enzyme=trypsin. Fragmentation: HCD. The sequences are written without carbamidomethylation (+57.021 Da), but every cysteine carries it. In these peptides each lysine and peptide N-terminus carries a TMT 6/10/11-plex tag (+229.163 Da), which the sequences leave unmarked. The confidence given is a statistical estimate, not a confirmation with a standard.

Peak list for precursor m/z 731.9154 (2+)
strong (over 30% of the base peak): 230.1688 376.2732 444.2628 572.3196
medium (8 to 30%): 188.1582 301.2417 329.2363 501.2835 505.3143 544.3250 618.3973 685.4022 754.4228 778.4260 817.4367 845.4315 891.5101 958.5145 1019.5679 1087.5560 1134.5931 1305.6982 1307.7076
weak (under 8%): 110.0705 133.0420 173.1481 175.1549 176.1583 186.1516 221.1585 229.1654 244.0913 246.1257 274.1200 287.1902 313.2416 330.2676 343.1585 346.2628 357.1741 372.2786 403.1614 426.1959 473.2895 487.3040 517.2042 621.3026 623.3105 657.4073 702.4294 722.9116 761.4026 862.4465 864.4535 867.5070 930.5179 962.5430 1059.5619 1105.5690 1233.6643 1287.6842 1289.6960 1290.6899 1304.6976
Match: VDGALCLEK, 99%
Elemental formula: C58[13C]8H113N13[15N]2O19S; Precursor mass error: -7.1 ppm; Explained intensity: 78%; Bond coverage: 8 of 8; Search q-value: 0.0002; Order not shown by the fragments: none
Peak labels: {"y1": 376.2732, "y2": 505.3143, "y3": 618.3973, "y4": 778.4260, "y5": 891.5101, "y6": 962.5430, "y7": 1019.5679, "y8": 1134.5931, "b1": 329.2363, "b2": 444.2628, "b3": 501.2835, "b4": 572.3196, "b5": 685.4022, "b6": 845.4315, "b7": 958.5145, "b8": 1087.5560, "y2-H2O": 487.3040, "y4-NH3": 761.4026, "a1": 301.2417, "a3": 473.2895, "a4": 544.3250, "a5": 657.4073, "a6": 817.4367, "a7": 930.5179, "a8": 1059.5619, "precursor-H2O^2+": 722.9116, "internal DGA": 244.0913, "internal LC-CO": 246.1257, "internal LC": 274.1200, "internal DGAL": 357.1741, "internal CLE": 403.1614, "Imm-C(cam)": 133.0420, "tag ion": 230.1688}